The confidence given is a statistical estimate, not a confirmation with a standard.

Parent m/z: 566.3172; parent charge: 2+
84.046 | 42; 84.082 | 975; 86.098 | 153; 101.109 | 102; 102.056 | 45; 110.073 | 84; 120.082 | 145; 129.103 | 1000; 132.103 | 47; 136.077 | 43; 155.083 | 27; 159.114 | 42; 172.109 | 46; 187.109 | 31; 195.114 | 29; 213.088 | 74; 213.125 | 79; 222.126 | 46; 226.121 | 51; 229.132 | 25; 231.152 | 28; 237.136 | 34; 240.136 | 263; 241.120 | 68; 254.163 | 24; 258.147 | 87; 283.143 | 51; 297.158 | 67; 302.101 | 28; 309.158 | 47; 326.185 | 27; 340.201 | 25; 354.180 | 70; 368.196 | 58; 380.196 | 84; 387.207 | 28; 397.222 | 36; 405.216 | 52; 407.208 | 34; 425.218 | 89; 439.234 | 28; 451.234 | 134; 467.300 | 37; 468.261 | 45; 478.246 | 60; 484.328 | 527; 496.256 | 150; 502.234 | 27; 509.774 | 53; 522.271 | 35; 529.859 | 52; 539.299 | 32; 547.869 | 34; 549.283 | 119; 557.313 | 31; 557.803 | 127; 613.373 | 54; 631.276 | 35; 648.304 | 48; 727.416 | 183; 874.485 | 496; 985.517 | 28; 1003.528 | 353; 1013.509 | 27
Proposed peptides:
* KEFNEPRVL (99%)
Elemental formula: C51H82N14O15
Calculated mass: 1130.6084 Da
Precursor mass error: +10.1 ppm
Explained intensity: 59%
Protein's organism: Homo sapiens
Neutral mass: 1130.620 Da
Ions assigned: {"132.103": "y1 +L", "484.328": "y4 +PRV", "613.373": "y5 +E", "727.416": "y6 +N", "874.485": "y7 +F", "1003.528": "y8 +E", "258.147": "b2 +KE", "405.216": "b3 +F", "648.304": "b5 +NE", "451.234": "b7^2 +PR", "467.300": "y4-NH3", "985.517": "y8-H2O", "240.136": "b2-H2O", "241.120": "b2-NH3", "387.207": "b3-H2O", "502.234": "b4-NH3", "631.276": "b5-NH3", "101.109": "a1", "557.313": "prec-H2O^2", "557.803": "prec-NH3^2", "254.163": "int. PR", "84.046": "imm. E-H2O", "84.082": "imm. K-NH3", "86.098": "imm. L/I", "102.056": "imm. E", "120.082": "imm. F"}

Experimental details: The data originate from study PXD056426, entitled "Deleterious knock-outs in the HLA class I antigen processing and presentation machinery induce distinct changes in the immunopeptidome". The sample was obtained from Homo sapiens. The study examines how knocking out single genes of the HLA class I antigen processing and presentation machinery (B2M, TAP1, TAP2, TAPBP, IRF2, PDIA3, ERAP1, GANAB, SPPL3, CANX, CALR) in isogenic HAP1 cells changes the presented immunopeptidome compared with wild type cells. Three biological replicates per clone were immunoprecipitated for HLA-I peptides and measured by DDA and DIA, alongside shotgun proteomics. Experimental condition: strain: HAP1; material: cultured cells; extract: HLA class I immunopeptides (W6/32 immunoprecipitation). The peptides were measured without protease digestion. Peptides were fragmented with HCD and the spectra were recorded on Q Exactive HF.